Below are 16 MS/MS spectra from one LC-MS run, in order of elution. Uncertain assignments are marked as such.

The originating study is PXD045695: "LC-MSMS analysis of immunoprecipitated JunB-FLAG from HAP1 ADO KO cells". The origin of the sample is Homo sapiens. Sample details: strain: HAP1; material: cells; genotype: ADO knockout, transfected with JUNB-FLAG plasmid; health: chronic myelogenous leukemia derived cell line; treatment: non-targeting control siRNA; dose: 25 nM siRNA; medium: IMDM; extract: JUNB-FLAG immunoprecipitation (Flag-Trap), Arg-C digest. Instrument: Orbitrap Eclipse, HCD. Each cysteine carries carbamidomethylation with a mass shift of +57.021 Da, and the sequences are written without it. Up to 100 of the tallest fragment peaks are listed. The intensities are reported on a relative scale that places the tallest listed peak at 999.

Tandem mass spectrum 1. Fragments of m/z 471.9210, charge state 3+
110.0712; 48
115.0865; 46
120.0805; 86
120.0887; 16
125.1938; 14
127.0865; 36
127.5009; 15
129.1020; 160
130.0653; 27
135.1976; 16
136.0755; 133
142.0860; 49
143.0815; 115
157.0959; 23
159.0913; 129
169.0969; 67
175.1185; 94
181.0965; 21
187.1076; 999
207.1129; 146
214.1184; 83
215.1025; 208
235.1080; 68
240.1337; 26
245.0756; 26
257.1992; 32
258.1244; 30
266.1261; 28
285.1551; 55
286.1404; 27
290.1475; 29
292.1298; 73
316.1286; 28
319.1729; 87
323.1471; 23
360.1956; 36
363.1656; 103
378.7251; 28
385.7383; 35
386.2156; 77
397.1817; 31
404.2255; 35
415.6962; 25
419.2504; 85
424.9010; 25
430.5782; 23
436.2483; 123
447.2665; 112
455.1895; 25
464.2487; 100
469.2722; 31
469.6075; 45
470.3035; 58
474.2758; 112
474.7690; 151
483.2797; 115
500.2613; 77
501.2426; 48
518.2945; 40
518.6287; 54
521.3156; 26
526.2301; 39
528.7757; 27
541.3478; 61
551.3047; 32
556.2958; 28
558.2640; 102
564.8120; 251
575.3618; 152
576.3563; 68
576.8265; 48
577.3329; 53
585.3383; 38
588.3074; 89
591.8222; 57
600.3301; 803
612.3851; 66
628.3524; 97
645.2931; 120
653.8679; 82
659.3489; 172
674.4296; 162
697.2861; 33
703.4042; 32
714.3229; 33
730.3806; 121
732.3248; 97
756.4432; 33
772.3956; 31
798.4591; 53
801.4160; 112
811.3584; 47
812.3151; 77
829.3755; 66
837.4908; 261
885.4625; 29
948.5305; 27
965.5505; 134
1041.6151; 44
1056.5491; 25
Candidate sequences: {"DVAYQYVKKGSR": "99%"}
Fragment assignments:
- y1, 175.1185
- y3, 319.1729
- y4, 447.2665
- y5, 575.3618
- y6, 674.4296
- y7, 837.4908
- y7++, 419.2504
- y8, 965.5505
- y8++, 483.2797
- y9++, 564.8120
- y10++, 600.3301
- b2, 215.1025
- b3, 286.1404
- y8-NH3, 948.5305
- y8-H2O++, 474.2758
- y8-NH3++, 474.7690
- y9-NH3++, 556.2958
- y10-NH3++, 591.8222
- a2, 187.1076
- AY-CO internal, 207.1129
- AY internal, 235.1080
- KK internal, 257.1992
- YQ internal, 292.1298
- AYQ internal, 363.1656
- YQY internal, 455.1895
- AYQY internal, 526.2301
- Imm-Y, 136.0755
Probable second peptide in the scan: NDTKEDVFVHQTAIKKNNPR (5+), giving y3 386.2156, y5 628.3524, y6 756.4432, y9 1041.6151

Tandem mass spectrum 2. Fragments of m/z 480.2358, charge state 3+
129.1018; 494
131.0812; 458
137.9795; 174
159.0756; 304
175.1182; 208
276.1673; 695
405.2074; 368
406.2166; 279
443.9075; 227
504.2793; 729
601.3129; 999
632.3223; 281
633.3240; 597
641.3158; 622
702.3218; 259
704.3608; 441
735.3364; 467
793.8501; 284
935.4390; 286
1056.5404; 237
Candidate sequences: {"SAFRDGTAEVETR": "99%"}
Fragment assignments:
- y1, 175.1182
- y2, 276.1673
- y3, 405.2074
- y4, 504.2793
- y5, 633.3240
- y6, 704.3608
- b2, 159.0756
- b7, 735.3364
- b9, 935.4390
- a2, 131.0812

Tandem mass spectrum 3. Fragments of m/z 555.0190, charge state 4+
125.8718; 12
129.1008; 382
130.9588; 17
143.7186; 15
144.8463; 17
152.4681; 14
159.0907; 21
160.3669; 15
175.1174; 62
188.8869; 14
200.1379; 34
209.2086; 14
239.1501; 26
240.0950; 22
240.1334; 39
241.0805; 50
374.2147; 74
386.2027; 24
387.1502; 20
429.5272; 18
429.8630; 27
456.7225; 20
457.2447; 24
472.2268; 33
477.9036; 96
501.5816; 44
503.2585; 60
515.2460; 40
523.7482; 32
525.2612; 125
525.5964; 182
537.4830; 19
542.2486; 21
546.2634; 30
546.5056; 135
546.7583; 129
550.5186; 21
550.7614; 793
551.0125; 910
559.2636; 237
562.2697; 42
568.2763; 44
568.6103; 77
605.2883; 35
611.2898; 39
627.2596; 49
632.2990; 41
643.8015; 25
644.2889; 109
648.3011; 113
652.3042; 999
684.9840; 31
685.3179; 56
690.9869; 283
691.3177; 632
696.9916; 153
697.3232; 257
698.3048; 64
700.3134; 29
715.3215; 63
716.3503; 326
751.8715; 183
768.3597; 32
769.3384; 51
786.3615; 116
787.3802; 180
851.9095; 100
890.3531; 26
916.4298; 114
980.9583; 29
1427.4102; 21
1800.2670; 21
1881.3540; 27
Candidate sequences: {"KQEEEAAKWAREEEEAQR": "99%"}
Fragment assignments:
- y1, 175.1174
- y3, 374.2147
- y4, 503.2585
- y5, 632.2990
- y8++, 523.7482
- y9++, 559.2636
- y10++, 652.3042
- y11++, 716.3503
- y11+++, 477.9036
- y12++, 751.8715
- y12+++, 501.5816
- y13++, 787.3802
- y13+++, 525.2612
- y14++, 851.9095
- y14+++, 568.2763
- y15++, 916.4298
- y15+++, 611.2898
- y16++, 980.9583
- y17+++, 696.9916
- b3, 386.2027
- b4, 515.2460
- b5, 644.2889
- b6, 715.3215
- b7, 786.3615
- b2-H2O, 239.1501
- b2-NH3, 240.1334
- b5-NH3, 627.2596
- b6-NH3, 698.3048
- b7-H2O, 768.3597
- b7-NH3, 769.3384
- precursor-H2O++++, 550.5186
- AK internal, 200.1379
- QEE internal, 387.1502
- Imm-W, 159.0907
- y13+++ 13C, 525.5964
- y14+++ 13C, 568.6103
- y17+++ 13C, 697.3232

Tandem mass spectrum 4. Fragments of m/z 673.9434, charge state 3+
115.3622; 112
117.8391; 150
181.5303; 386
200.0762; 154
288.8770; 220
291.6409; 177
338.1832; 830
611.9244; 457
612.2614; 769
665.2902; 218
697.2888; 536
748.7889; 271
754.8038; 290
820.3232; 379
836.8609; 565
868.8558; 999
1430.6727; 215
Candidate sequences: {"EGPPMDYRGGDGTSM(ox)DYR": "90%"}
Fragment assignments:
- y2, 338.1832
- y12++, 697.2888
- y13++, 754.8038
- y14++, 820.3232
- y15++, 868.8558
- y16+++, 611.9244
- y12-CH4SO++, 665.2902
- y16+++ 13C, 612.2614

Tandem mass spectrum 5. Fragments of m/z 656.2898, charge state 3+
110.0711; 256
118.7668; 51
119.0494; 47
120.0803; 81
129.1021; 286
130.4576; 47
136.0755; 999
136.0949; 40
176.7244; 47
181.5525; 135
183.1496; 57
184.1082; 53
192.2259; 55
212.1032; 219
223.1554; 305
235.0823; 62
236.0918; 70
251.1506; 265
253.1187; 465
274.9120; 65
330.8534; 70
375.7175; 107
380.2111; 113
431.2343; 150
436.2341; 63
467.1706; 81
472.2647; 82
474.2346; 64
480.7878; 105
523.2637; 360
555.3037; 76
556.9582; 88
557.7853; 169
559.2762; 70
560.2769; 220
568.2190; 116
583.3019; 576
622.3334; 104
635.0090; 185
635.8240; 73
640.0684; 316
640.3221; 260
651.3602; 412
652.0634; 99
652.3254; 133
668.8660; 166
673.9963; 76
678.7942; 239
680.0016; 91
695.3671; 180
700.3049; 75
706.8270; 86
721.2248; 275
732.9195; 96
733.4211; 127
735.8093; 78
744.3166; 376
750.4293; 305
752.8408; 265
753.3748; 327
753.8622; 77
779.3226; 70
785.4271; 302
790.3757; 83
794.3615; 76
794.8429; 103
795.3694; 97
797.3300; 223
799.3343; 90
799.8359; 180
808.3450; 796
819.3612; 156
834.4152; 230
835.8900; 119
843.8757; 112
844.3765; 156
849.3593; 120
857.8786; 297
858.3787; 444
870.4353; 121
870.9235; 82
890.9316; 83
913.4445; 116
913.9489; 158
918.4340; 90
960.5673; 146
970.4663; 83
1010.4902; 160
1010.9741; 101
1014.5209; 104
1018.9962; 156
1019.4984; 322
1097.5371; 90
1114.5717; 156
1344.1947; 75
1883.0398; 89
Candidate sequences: {"GPGTHMSEPPHNNMQVYA": "90%"}
Fragment assignments:
- y2, 253.1187
- b3, 212.1032
- b8, 797.3300
- b13++, 678.7942
- b14++, 744.3166
- b15++, 808.3450
- b16++, 857.8786
- y14-NH3++, 819.3612
- b8-H2O, 779.3226
- b14-NH3++, 735.8093
- b15-H2O++, 799.3343
- b15-NH3++, 799.8359
- b16-NH3++, 849.3593
- a3, 184.1082
- Imm-H, 110.0711
- Imm-Y, 136.0755
- b16++ 13C, 858.3787
Probable second peptide in the scan: HLFGQPNSAYDFKTNNPKEAGQR (4+), giving b2 251.1506, y5 560.2769, b5 583.3019, y7 785.4271, y10 1114.5717

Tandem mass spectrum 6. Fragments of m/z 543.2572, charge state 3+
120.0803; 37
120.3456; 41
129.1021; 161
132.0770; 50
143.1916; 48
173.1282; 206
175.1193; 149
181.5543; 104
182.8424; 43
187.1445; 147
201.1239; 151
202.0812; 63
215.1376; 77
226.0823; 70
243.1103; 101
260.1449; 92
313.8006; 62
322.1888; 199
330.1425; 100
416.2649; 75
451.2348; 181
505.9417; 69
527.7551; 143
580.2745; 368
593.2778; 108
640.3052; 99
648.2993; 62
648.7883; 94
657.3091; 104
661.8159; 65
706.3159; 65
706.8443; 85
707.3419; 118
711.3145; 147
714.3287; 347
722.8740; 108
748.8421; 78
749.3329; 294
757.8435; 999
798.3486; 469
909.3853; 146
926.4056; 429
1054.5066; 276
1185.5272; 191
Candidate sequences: {"ISNQMKQSMEEFR": "99%"}
Fragment assignments:
- y1, 175.1193
- y2, 322.1888
- y3, 451.2348
- y4, 580.2745
- y5, 711.3145
- y6, 798.3486
- y7, 926.4056
- y8, 1054.5066
- y8++, 527.7551
- y9, 1185.5272
- y9++, 593.2778
- y10++, 657.3091
- y11++, 714.3287
- y12++, 757.8435
- b2, 201.1239
- y7-NH3, 909.3853
- y10-H2O++, 648.2993
- y10-NH3++, 648.7883
- y12-H2O++, 748.8421
- y12-NH3++, 749.3329
- a2, 173.1282
- SN internal, 202.0812
- NQ internal, 243.1103
- MK internal, 260.1449
- SNQ internal, 330.1425
- Imm-F, 120.0803

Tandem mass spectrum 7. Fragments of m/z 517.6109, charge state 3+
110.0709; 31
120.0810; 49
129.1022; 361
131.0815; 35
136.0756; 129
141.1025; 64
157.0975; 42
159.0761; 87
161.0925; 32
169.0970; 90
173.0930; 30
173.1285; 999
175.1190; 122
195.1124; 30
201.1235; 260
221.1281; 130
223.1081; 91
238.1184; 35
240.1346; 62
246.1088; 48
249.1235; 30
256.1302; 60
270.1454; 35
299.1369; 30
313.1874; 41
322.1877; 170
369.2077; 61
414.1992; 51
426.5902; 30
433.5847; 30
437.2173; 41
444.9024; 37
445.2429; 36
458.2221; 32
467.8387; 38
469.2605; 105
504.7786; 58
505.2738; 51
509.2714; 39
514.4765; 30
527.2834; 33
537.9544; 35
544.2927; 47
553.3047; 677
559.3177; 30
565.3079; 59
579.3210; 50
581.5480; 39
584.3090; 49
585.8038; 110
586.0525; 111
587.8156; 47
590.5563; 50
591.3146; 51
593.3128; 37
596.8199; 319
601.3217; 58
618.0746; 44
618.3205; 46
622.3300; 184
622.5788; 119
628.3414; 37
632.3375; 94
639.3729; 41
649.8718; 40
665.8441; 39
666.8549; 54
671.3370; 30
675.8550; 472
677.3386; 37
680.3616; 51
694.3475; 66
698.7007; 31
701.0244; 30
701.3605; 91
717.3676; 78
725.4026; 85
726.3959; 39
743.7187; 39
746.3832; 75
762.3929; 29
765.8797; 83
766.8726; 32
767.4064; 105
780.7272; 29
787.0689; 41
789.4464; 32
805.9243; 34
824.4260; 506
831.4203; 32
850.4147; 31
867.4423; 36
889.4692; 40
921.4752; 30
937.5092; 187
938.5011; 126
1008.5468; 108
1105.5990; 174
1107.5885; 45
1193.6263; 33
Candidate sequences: {"SLSASPALGSTKEFR": "99%"}
Fragment assignments:
- y1, 175.1190
- y2, 322.1877
- y4, 579.3210
- y6, 767.4064
- y7, 824.4260
- y8, 937.5092
- y8++, 469.2605
- y9, 1008.5468
- y9++, 504.7786
- y10, 1105.5990
- y10++, 553.3047
- y11++, 596.8199
- y12++, 632.3375
- y13++, 675.8550
- b2, 201.1235
- y10-H2O++, 544.2927
- y11-H2O++, 587.8156
- y13-H2O++, 666.8549
- b3-H2O, 270.1454
- a2, 173.1285
- SA-CO internal, 131.0815
- PA-CO internal, 141.1025
- SA internal, 159.0761
- PA internal, 169.0970
- ASP-H2O internal, 238.1184
- SAS internal, 246.1088
- ASP internal, 256.1302
- PALGST internal, 527.2834
- Imm-F, 120.0810

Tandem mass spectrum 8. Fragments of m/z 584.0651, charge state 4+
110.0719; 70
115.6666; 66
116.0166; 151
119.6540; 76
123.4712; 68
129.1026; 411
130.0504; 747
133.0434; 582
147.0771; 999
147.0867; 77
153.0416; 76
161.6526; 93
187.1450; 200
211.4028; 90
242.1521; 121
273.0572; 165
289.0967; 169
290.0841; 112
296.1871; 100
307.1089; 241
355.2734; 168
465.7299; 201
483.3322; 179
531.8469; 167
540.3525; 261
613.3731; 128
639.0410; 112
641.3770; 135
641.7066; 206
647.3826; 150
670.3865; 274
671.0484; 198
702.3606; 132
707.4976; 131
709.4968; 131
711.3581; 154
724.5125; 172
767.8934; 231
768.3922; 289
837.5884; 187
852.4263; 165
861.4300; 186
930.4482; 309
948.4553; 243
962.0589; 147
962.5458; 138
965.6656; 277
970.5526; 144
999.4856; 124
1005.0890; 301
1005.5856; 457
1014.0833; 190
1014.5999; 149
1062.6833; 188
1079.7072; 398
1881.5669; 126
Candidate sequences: {"KLLKLQLQNPPAIHGSGSGSCQ": "90%"}
Fragment assignments:
- y1, 147.0771
- y2, 307.1089
- b3, 355.2734
- b6, 724.5125
- b7, 837.5884
- b8, 965.6656
- b8++, 483.3322
- b9, 1079.7072
- b9++, 540.3525
- b19++, 970.5526
- b19+++, 647.3826
- b20++, 1014.0833
- y1-NH3, 130.0504
- y2-H2O, 289.0967
- y2-NH3, 290.0841
- b6-NH3, 707.4976
- b9-NH3, 1062.6833
- b9-NH3++, 531.8469
- b19-NH3++, 962.0589
- b20-H2O++, 1005.0890
- b20-NH3++, 1005.5856
- LQ internal, 242.1521
- Imm-H, 110.0719
- Imm-C(cam), 133.0434

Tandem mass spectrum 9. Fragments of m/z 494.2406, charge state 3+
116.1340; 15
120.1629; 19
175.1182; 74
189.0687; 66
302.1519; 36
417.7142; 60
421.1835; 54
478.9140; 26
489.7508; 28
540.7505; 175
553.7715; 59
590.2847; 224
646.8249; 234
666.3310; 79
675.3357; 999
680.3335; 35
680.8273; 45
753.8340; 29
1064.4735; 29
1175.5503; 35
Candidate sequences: {"MGLVMDRMGSVER": "99%"}
Fragment assignments:
- y1, 175.1182
- y7++, 417.7142
- y9++, 540.7505
- y10++, 590.2847
- y11++, 646.8249
- y12++, 675.3357
- b2, 189.0687
- b3, 302.1519
- y12-H2O++, 666.3310

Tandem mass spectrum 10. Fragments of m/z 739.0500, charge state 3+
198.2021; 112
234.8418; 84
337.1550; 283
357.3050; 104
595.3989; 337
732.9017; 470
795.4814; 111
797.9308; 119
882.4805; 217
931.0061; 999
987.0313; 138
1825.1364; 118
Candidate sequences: {"EPQPGLEPREGTEAEPLPLR": "90%"}
Fragment assignments:
- y5, 595.3989
- y7, 795.4814
- y13++, 732.9017
- y16++, 882.4805
- y17++, 931.0061
- b3-H2O, 337.1550

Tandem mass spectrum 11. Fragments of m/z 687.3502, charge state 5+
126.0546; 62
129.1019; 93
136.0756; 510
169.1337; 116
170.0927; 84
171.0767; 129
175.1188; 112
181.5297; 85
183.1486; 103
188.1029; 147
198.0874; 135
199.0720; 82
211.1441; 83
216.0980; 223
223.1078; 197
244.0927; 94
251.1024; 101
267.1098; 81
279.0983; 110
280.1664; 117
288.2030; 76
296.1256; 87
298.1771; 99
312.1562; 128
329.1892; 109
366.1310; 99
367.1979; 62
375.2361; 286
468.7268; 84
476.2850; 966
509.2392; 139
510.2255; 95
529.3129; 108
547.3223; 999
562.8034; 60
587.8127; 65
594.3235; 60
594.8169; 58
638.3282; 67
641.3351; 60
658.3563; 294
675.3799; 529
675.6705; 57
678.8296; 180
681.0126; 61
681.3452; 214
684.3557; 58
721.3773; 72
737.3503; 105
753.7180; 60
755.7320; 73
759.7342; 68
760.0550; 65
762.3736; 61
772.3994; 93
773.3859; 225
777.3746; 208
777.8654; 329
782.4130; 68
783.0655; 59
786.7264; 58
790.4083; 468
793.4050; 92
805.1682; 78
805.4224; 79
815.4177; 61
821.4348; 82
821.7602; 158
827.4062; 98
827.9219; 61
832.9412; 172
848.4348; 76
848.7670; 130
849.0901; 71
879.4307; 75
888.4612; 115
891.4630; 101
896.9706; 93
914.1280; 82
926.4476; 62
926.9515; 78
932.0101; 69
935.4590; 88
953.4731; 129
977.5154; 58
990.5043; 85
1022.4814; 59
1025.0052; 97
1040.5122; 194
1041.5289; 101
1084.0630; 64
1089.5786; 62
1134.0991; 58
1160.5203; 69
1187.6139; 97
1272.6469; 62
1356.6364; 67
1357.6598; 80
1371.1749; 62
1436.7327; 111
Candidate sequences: {"QSPVDIDTHTAKYDPSLKPLSVSYDQATSLR": "90%"}
Fragment assignments:
- y1, 175.1188
- y2, 288.2030
- y3, 375.2361
- y4, 476.2850
- y5, 547.3223
- y6, 675.3799
- y7, 790.4083
- y8, 953.4731
- y9, 1040.5122
- y13, 1436.7327
- b2, 216.0980
- y5-H2O, 529.3129
- y6-NH3, 658.3563
- y6-H2O++, 329.1892
- y7-H2O, 772.3994
- y7-NH3, 773.3859
- y8-H2O, 935.4590
- y8-NH3++, 468.7268
- y9-H2O, 1022.4814
- b2-H2O, 198.0874
- b2-NH3, 199.0720
- b3-NH3, 296.1256
- b5-H2O, 509.2392
- b5-NH3, 510.2255
- b7-H2O, 737.3503
- b12-H2O++, 638.3282
- b14-H2O++, 777.3746
- b14-NH3++, 777.8654
- b17-NH3++, 926.4476
- b18-NH3++, 990.5043
- b25-NH3++, 1371.1749
- a2, 188.1029
- PL-CO internal, 183.1486
- PL internal, 211.1441
- SY-CO internal, 223.1078
- DQ internal, 244.0927
- SY internal, 251.1024
- YD internal, 279.0983
- PSL-H2O internal, 280.1664
- PSL internal, 298.1771
- PVD internal, 312.1562
- SYD internal, 366.1310
- Imm-Y, 136.0756
- b17-NH3++ 13C, 926.9515

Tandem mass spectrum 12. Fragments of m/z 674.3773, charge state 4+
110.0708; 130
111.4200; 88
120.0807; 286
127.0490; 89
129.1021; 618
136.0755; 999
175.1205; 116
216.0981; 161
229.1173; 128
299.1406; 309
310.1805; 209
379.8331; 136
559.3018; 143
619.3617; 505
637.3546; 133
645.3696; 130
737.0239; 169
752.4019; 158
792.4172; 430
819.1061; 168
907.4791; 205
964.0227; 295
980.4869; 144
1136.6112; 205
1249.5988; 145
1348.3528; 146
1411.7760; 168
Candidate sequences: {"KLNVNAKPFVPNVHAAEFVPSFLR": "60%"}
Fragment assignments:
- y1, 175.1205
- y5, 619.3617
- y5++, 310.1805
- y10, 1136.6112
- y14++, 792.4172
- y17++, 964.0227
- Imm-H, 110.0708
- Imm-F, 120.0807

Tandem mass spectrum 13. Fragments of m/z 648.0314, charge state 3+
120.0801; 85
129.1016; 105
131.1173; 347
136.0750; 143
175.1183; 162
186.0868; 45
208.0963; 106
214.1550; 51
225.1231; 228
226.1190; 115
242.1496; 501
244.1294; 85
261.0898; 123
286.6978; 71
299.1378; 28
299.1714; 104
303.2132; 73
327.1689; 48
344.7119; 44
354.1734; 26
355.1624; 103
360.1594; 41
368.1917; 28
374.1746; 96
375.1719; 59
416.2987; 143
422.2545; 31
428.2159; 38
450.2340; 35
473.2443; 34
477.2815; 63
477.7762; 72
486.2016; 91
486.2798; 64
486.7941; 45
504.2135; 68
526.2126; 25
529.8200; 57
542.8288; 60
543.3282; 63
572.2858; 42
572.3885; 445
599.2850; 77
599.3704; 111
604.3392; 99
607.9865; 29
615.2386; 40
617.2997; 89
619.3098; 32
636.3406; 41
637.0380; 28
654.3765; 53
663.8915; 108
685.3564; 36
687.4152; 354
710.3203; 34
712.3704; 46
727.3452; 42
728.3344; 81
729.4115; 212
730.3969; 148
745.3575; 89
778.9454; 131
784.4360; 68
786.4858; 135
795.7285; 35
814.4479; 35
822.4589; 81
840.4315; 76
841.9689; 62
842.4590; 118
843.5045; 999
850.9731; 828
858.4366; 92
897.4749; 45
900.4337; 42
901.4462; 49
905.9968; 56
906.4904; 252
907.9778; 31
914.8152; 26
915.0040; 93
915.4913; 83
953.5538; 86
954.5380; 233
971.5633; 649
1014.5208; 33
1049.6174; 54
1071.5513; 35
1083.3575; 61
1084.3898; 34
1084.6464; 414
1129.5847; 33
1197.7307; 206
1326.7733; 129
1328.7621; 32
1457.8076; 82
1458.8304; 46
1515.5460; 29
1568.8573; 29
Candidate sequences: {"LQGSVMELLQGVDGVIKR": "99%"}
Fragment assignments:
- y1, 175.1183
- y2, 303.2132
- y3, 416.2987
- y5, 572.3885
- y5++, 286.6978
- y6, 687.4152
- y7, 786.4858
- y8, 843.5045
- y8++, 422.2545
- y9, 971.5633
- y9++, 486.2798
- y10, 1084.6464
- y10++, 542.8288
- y11, 1197.7307
- y11++, 599.3704
- y12, 1326.7733
- y12++, 663.8915
- y13, 1457.8076
- y13++, 729.4115
- y14++, 778.9454
- y15++, 822.4589
- y16++, 850.9731
- y17++, 915.0040
- b2, 242.1496
- b3, 299.1714
- b7, 745.3575
- b8, 858.4366
- y9-H2O, 953.5538
- y9-NH3, 954.5380
- y9-H2O++, 477.2815
- y9-NH3++, 477.7762
- y16-H2O++, 841.9689
- y16-NH3++, 842.4590
- y17-H2O++, 905.9968
- y17-NH3++, 906.4904
- b2-NH3, 225.1231
- b4-H2O, 368.1917
- b6-NH3, 599.2850
- b7-H2O, 727.3452
- b7-NH3, 728.3344
- b8-H2O, 840.4315
- a2, 214.1550
- QG internal, 186.0868
- GSV-H2O internal, 226.1190
- GSV internal, 244.1294
- ME internal, 261.0898
- VME internal, 360.1594
- MEL internal, 374.1746
- GSVM internal, 375.1719
- VMEL internal, 473.2443
- y10++ 13C, 543.3282

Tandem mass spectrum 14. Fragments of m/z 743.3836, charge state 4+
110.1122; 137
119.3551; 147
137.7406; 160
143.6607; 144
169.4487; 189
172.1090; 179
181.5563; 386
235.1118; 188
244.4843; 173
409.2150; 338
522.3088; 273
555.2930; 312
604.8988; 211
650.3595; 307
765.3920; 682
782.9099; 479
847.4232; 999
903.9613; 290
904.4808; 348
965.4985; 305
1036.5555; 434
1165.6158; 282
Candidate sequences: {"LETADKQSVHIVENEIQASIDQIFSR": "90%"}
Fragment assignments:
- y3, 409.2150
- y4, 522.3088
- y5, 650.3595
- y6, 765.3920
- y8, 965.4985
- y9, 1036.5555
- b10++, 555.2930
- b14++, 782.9099
- b15++, 847.4232
- b16++, 903.9613

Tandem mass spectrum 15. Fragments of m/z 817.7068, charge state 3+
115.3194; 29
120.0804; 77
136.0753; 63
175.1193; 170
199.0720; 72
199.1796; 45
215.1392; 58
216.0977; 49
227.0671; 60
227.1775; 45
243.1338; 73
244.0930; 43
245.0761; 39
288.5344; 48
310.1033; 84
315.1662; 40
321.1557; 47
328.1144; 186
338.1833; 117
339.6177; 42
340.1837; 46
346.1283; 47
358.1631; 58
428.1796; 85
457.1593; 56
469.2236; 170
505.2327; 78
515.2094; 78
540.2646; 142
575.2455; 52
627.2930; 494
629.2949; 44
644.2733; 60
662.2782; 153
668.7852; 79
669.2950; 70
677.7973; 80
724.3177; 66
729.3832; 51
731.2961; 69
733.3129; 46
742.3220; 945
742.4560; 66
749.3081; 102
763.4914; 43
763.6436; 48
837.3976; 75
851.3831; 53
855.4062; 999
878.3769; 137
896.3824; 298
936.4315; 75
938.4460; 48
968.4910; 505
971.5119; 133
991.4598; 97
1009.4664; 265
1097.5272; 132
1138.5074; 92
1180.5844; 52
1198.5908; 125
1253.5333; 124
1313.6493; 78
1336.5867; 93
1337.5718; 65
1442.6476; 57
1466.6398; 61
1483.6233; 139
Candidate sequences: {"SPSQDFSFIEDTEILDSAMYR": "98%"}
Fragment assignments:
- y1, 175.1193
- y2, 338.1833
- y3, 469.2236
- y4, 540.2646
- y5, 627.2930
- y6, 742.3220
- y7, 855.4062
- y8, 968.4910
- y9, 1097.5272
- y10, 1198.5908
- y12, 1442.6476
- b5, 515.2094
- b6, 662.2782
- b7, 749.3081
- b8, 896.3824
- b9, 1009.4664
- b10, 1138.5074
- b11, 1253.5333
- b13, 1483.6233
- y2-NH3, 321.1557
- y6-H2O, 724.3177
- y7-H2O, 837.3976
- b6-H2O, 644.2733
- b7-H2O, 731.2961
- b8-H2O, 878.3769
- b9-H2O, 991.4598
- b12-H2O, 1336.5867
- b12-NH3, 1337.5718
- IL-CO internal, 199.1796
- IE-CO internal, 215.1392
- SQ internal, 216.0977
- ED-H2O internal, 227.0671
- IL internal, 227.1775
- IE internal, 243.1338
- QD internal, 244.0930
- ED internal, 245.0761
- IED internal, 358.1631
- PSQD internal, 428.1796
- FIED internal, 505.2327
- PSQDF internal, 575.2455
- Imm-F, 120.0804
- Imm-Y, 136.0753

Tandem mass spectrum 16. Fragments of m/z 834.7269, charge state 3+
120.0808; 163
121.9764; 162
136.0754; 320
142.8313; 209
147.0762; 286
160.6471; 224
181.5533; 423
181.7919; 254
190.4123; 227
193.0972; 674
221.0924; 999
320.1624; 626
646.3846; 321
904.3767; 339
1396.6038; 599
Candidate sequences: {"GYVFGLENLISIM(ox)EQMRDENQ": "45%", "GYVFGLENLISIMEQM(ox)RDENQ": "15%"}
These differ only in where the modification sits.
Fragment assignments, taking the likeliest candidate:
- y1, 147.0762
- y11, 1396.6038
- b2, 221.0924
- b3, 320.1624
- a2, 193.0972
- Imm-F, 120.0808
- Imm-Y, 136.0754